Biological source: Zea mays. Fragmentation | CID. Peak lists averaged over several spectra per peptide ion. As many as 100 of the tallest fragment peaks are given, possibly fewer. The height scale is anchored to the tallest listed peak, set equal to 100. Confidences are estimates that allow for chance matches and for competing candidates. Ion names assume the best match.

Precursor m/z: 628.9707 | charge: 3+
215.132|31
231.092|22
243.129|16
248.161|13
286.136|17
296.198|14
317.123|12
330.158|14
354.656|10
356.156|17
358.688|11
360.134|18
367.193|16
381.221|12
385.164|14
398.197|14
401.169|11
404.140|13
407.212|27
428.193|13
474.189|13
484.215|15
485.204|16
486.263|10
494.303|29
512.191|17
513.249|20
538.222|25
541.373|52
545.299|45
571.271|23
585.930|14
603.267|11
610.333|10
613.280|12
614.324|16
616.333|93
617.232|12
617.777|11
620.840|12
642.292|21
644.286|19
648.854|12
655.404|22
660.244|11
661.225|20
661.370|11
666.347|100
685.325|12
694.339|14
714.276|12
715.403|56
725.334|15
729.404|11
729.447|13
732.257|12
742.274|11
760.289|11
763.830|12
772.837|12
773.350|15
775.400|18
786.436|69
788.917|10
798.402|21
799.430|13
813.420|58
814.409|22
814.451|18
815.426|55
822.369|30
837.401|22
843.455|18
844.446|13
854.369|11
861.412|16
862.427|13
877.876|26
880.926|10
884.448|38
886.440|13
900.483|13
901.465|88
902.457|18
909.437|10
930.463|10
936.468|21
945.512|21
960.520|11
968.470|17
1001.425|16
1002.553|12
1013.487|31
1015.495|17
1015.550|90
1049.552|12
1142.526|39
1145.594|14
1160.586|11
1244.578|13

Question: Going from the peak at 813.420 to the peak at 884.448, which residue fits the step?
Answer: The residue mass of alanine (A) is 71.037, which matches the gap of 71.028.

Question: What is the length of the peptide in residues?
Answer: A total of 17 residues.

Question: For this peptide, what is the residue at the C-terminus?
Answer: The residue is histidine (H).

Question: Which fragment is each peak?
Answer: 381.221 y3 | 494.303 y4 | 666.347 y6 | 813.420 y7 | 407.212 y7 2+ | 884.448 y8 | 1013.487 y9 | 1142.526 y10 | 772.837 y14 2+ | 822.369 y15 2+ | 571.271 b5 | 642.292 b6 | 1001.425 b9 | 398.197 y7-H2O 2+ | 613.280 y11-H2O 2+ | 763.830 y14-H2O 2+ | 877.876 y16-NH3 2+ | 725.334 b7-H2O | 854.369 b8-H2O | 286.136 int(GDI) | 360.134 int(TEE) | 773.350 y14 2+ M+1 | 814.409 y7 M+1

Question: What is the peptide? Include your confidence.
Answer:
1) IQVDDATEEAFGDIKPH: secure

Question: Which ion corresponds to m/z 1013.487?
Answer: Ion: y9. m/z: 1013.487. Corresponds to the last 9 residues (EAFGDIKPH), charge 1+.

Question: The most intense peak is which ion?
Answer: You are looking at y6 at m/z 666.347, which corresponds to the last 6 residues (GDIKPH), charge 1+.

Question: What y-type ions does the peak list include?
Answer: y3, y4, y6, y7, y8, y9, y10, y14 and y15.

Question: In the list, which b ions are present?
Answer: b5, b6 and b9.